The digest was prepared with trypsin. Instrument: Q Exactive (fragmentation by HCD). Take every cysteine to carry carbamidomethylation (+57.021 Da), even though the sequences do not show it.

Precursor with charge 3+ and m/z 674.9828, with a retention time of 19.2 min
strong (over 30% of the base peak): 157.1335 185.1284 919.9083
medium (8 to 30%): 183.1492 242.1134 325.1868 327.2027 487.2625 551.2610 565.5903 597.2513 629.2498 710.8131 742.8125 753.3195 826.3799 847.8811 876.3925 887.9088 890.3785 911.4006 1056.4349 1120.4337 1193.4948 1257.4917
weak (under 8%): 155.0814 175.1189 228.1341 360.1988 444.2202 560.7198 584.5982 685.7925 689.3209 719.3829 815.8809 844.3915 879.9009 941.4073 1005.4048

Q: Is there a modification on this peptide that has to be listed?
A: Yes. What should be reported: deamidation on N10 and oxidation on M16.

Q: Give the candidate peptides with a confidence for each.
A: ALSGPINIHN(deam)DHSDTM(ox)GAR
Probability: 0.99

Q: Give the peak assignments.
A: 157.1335 -> a2, 185.1284 -> b2, 919.9083 -> y17++, 887.9088 -> y17-CH4SO++, 742.8125 -> y13++, 629.2498 -> y11++, 1120.4337 -> y10, 1056.4349 -> y10-CH4SO, 847.8811 -> y15++, 1257.4917 -> y11, 325.1868 -> internal PIN, 1193.4948 -> y11-CH4SO, 826.3799 -> y8-CH4SO, 890.3785 -> y8, 487.2625 -> y5-CH4SO, 551.2610 -> y5, 876.3925 -> y16++, 242.1134 -> internal SGP, 753.3195 -> y7, 710.8131 -> y13-CH4SO++, 597.2513 -> y11-CH4SO++, 911.4006 -> y17-NH3++, 815.8809 -> y15-CH4SO++, 941.4073 -> y9-CH4SO, 175.1189 -> y1, 155.0814 -> internal GP, 584.5982 -> y16+++, 844.3915 -> y16-CH4SO++, 1005.4048 -> y9, 228.1341 -> internal IN, 689.3209 -> y7-CH4SO, 560.7198 -> y10++, 685.7925 -> y12++